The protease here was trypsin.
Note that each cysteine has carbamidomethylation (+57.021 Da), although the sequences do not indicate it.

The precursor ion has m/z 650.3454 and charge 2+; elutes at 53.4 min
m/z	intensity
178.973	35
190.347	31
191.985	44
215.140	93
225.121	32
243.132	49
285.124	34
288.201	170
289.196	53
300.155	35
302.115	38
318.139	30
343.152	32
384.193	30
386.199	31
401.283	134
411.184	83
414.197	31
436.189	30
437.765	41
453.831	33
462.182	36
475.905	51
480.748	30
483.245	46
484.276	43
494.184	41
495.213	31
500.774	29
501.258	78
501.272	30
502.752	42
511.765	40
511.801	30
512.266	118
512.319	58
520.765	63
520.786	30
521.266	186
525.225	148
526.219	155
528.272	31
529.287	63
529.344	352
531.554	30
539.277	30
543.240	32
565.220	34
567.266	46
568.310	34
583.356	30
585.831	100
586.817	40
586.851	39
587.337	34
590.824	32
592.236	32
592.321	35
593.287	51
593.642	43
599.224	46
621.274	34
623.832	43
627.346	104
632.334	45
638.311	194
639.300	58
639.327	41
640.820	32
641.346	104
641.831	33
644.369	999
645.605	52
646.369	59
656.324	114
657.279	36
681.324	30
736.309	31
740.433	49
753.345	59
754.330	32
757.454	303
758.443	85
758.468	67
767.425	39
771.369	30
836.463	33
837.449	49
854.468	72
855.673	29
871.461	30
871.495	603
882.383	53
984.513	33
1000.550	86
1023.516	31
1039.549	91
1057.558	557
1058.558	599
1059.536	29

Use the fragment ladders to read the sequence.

Neutral precursor mass: 1298.676 Da, from m/z 650.3454 at charge 2+.

y series | from C-terminus | start H2O + H+ (19.018):
y2 288.201: +269.183 = perhaps L/I + R (order unknown)
y3 401.283: +113.082 = L/I
y4 529.344: +128.061 = Q
y5 644.369: +115.025 = D
y6 757.454: +113.085 = L/I
y7 871.495: +114.041 = N
y8 1000.550: +129.055 = E
y9 1057.558: +57.008 = G
Step from the last y ion to MH+: 242.13 = perhaps E + L/I, or K + N (order unknown)

Take a proton (1.007) as the start and read the b series from the N-terminus:
b2 243.132: +242.125 = perhaps E + L/I, or K + N (order unknown)
b3 300.155: +57.023 = G
b5 543.240: +243.085 = perhaps D + Q, or E + N, or G + W (order unknown)
b6 656.324: +113.084 = L/I

Putting the steps together: [242.125 Da]GENLDQL[269.183 Da]. This is not a full sequence. Any L could be I.

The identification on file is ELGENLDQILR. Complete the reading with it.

242.125: EL, 242.127 by calculation
269.183: LR, 269.185 by calculation
The whole peptide comes to 1298.683 Da, against 1298.676 measured.

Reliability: 0.99
Peak assignments: 288.201 [y2] | 401.283 [y3] | 529.344 [y4] | 644.369 [y5] | 757.454 [y6] | 871.495 [y7] | 1000.550 [y8] | 500.774 [y8(2+)] | 1057.558 [y9] | 529.287 [y9(2+)] | 585.831 [y10(2+)] | 243.132 [b2] | 300.155 [b3] | 543.240 [b5] | 656.324 [b6] | 512.319 [y4-NH3] | 627.346 [y5-NH3] | 740.433 [y6-NH3] | 854.468 [y7-NH3] | 1039.549 [y9-H2O] | 520.765 [y9-NH3(2+)] | 225.121 [b2-H2O] | 411.184 [b4-H2O] | 525.225 [b5-H2O] | 526.219 [b5-NH3] | 638.311 [b6-H2O] | 639.300 [b6-NH3] | 753.345 [b7-H2O] | 754.330 [b7-NH3] | 882.383 [b8-NH3] | 215.140 [a2] | 641.346 [precursor-H2O(2+)] | 641.831 [precursor-NH3(2+)] | 414.197 [internal LGEN] | 501.272 [y8(2+) isotope] | 1058.558 [y9 isotope]